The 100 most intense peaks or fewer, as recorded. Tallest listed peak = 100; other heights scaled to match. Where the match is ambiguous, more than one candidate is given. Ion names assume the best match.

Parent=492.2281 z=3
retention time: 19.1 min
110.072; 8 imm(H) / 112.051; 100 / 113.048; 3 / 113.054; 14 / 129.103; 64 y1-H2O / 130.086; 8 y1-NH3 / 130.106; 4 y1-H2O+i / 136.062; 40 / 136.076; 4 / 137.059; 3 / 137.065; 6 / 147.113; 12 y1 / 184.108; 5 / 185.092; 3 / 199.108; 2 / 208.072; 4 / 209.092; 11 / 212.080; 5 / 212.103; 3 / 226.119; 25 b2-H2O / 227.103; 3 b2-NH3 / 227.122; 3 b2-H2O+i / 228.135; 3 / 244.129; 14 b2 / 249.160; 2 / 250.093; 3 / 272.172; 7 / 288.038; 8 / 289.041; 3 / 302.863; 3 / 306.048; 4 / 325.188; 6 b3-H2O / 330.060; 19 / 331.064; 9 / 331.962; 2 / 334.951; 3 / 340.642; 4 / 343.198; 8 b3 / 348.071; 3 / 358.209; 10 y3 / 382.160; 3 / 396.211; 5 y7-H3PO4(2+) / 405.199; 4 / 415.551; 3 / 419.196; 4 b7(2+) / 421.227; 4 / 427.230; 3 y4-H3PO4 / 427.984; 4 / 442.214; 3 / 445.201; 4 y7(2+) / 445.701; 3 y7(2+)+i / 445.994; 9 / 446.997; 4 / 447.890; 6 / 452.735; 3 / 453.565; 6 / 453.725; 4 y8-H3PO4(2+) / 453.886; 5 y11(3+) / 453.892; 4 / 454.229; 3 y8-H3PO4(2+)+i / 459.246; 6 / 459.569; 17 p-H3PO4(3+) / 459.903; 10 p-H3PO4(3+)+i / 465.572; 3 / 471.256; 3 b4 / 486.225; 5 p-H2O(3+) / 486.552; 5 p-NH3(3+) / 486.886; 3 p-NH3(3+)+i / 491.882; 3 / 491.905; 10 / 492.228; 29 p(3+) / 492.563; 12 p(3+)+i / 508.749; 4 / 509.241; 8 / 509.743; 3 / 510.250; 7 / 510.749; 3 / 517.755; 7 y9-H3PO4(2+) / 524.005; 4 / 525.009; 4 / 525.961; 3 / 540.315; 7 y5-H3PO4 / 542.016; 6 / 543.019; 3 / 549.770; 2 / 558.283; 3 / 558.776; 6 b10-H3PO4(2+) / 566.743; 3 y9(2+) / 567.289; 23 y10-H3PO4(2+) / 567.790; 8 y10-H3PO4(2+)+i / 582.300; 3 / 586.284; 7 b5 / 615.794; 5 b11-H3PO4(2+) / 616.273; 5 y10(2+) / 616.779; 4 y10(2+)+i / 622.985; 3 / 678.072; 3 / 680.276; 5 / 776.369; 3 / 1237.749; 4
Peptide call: DKVQDNHLS(ph)PNK
How sure: 99%
Alternatives: none close
Matched intensity: 46%; Protein: Potassium voltage-gated channel subfamily B member 1 (KCNB1, Q14721); Residues: 476-487; Observed mass: 1473.662 Da

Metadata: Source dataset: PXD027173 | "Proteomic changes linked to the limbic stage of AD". The biological source of the sample is Homo sapiens. Recorded for this sample: material: brain tissue, entorhinal cortex; clinical group: Alzheimer's disease (Braak stage III-IV); extract: Fe(III)-IMAC phosphopeptide enrichment. Protease used: trypsin. Run on Q Exactive HF, fragmented with HCD.